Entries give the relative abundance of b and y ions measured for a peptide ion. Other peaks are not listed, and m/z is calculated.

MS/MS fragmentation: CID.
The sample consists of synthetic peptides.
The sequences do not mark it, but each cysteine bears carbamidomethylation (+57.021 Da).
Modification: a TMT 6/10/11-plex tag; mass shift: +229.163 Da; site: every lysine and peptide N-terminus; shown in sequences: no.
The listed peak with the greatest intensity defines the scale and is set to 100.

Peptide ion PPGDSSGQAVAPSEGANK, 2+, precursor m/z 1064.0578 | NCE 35
[
376.276 5 = y1
481.297 2 = b3
490.319 6 = y2
561.356 3 = y3
596.324 59 = b4
618.377 25 = y4
683.356 4 = b5
747.420 5 = y5
770.388 5 = b6
827.410 6 = b7
834.452 6 = y6
931.505 100 = y7
955.468 18 = b8
1002.542 62 = y8
1026.505 26 = b9
1101.610 11 = y9
1125.574 56 = b10
1172.647 14 = y10
1196.611 68 = b11
1293.664 1 = b12
1300.706 2 = y11
1357.727 5 = y12
1380.696 3 = b13
1444.759 3 = y13
1509.738 11 = b14
1531.791 40 = y14
1566.760 1 = b15
1637.797 4 = b16
1646.818 1 = y15
1703.840 1 = y16
1751.840 5 = b17
1800.893 8 = y17
]

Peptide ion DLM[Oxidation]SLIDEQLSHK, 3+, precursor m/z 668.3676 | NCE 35
[
257.171 17 = y2(2+)
300.687 17 = y3(2+)
357.229 17 = y4(2+)
376.276 58 = y1
421.258 8 = y5(2+)
485.780 17 = y6(2+)
513.335 67 = y2
599.835 8 = y8(2+)
600.367 100 = y3
605.317 17 = b3
656.377 17 = y9(2+)
692.349 17 = b4
713.451 42 = y4
773.411 8 = y11(2+)
805.433 58 = b5
814.414 8 = b12(2+)
918.517 42 = b6
970.552 8 = y6
1033.544 33 = b7
1162.586 17 = b8
1290.645 8 = b9
]

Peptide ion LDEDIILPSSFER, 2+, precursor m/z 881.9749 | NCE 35
[
343.254 7 = b1
451.230 1 = y3
458.281 38 = b2
538.262 2 = y4
587.324 12 = b3
588.817 2 = y10(2+)
625.294 2 = y5
702.351 100 = b4
722.347 51 = y6
815.435 36 = b5
835.431 25 = y7
928.519 52 = b6
948.515 23 = y8
1041.603 59 = b7
1061.599 76 = y9
1176.626 16 = y10
1225.688 2 = b9
1305.668 30 = y11
1420.695 15 = y12
1588.831 8 = b12
]